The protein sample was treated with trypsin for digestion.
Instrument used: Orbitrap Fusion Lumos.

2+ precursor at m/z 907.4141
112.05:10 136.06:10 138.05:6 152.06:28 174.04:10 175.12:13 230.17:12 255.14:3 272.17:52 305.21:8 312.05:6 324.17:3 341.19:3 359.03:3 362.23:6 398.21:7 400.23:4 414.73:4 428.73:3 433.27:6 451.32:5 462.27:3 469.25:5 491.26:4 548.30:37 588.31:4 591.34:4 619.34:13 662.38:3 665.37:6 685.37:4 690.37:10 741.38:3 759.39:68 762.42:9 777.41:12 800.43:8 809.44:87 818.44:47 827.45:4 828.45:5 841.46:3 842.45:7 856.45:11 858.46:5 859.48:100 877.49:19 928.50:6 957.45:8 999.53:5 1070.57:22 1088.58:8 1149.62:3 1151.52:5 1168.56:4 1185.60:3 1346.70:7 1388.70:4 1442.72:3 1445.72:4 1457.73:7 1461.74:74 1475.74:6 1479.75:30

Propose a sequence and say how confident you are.
[TMTpro]-GADAAS[Phospho]PPPVAGS[Phospho]PR (99%)

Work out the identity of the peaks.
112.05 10 unknown
136.06 10 unknown
138.05 6 unknown
152.06 28 unknown
174.04 10 unknown
175.12 13 y1
230.17 12 unknown
255.14 3 y2-NH3
272.17 52 y2
305.21 8 tag ion
312.05 6 unknown
324.17 3 unknown
341.19 3 y3-H3PO4
359.03 3 unknown
362.23 6 b1
398.21 7 y4-H3PO4
400.23 4 unknown
414.73 4 unknown
428.73 3 unknown
433.27 6 b2
451.32 5 unknown
462.27 3 int. PPPVA
469.25 5 y5-H3PO4
491.26 4 unknown
548.30 37 b3
588.31 4 unknown
591.34 4 a4
619.34 13 b4
662.38 3 a5
665.37 6 y7-H3PO4
685.37 4 unknown
690.37 10 b5
741.38 3 unknown
759.39 68 b6-H3PO4
762.42 9 y8-H3PO4
777.41 12 unknown
800.43 8 unknown
809.44 87 unknown
818.44 47 unknown
827.45 4 unknown
828.45 5 unknown
841.46 3 unknown
842.45 7 unknown
856.45 11 b7-H3PO4
858.46 5 unknown
859.48 100 y9-H3PO4
877.49 19 unknown
928.50 6 unknown
957.45 8 y9
999.53 5 unknown
1070.57 22 unknown
1088.58 8 unknown
1149.62 3 b10-H3PO4
1151.52 5 unknown
1168.56 4 y12-H3PO4
1185.60 3 unknown
1346.70 7 unknown
1388.70 4 unknown
1442.72 3 unknown
1445.72 4 unknown
1457.73 7 unknown
1461.74 74 unknown
1475.74 6 unknown
1479.75 30 unknown

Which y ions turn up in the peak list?
y1, y2 and y9.